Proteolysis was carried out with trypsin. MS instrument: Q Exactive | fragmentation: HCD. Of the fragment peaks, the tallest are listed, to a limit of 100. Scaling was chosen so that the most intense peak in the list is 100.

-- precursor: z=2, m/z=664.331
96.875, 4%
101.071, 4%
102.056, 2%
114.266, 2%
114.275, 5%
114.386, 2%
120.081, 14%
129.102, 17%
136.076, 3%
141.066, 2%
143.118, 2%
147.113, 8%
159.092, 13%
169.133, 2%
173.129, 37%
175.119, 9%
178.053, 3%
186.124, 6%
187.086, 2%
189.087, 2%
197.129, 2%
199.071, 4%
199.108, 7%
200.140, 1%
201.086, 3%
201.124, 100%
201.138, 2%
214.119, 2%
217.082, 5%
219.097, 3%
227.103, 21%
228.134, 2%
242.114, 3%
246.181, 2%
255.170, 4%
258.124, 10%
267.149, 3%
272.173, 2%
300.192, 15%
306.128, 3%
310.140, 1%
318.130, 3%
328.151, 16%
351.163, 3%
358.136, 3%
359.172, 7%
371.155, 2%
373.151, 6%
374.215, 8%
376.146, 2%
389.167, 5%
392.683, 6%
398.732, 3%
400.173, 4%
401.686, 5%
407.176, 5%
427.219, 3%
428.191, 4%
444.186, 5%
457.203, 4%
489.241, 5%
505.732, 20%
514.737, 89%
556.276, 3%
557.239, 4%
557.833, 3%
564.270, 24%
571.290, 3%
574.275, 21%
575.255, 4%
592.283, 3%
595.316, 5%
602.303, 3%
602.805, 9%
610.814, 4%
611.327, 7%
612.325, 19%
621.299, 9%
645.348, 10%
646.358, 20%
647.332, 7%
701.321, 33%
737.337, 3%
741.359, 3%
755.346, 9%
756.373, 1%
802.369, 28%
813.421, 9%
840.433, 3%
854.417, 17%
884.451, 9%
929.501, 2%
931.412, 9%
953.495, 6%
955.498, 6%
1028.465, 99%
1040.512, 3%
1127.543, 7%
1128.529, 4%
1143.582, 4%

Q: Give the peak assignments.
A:
y1 +R 175.119
y3 +AQ 374.215
y4 +D 489.241
y6 +PD 701.321
y6++ 351.163
y7 +T 802.369
y7++ 401.686
y8 +E 931.412
y9 +P 1028.465
y9++ 514.737
y10 +V 1127.543
y10++ 564.270
b2 +TV 201.124
b3 +V 300.192
y7-H2O++ 392.683
y8-H2O++ 457.203
y9-H2O++ 505.732
a2 173.129
int VP-CO 169.133
int VP 197.129
int TP 199.108
int PE 227.103
int PET-H2O 310.140
int PET 328.151
int VPET 427.219
imm(Q) 101.071
imm(E) 102.056

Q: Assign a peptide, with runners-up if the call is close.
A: {"TVVPETPDDAQR": "99%"}
Probably co-isolated: ADWAAGSLSHGQK, charge 2, m/z 664.32; its peaks: y1 147.113, b3 373.151, b4 444.186, y8 813.421, y10 955.498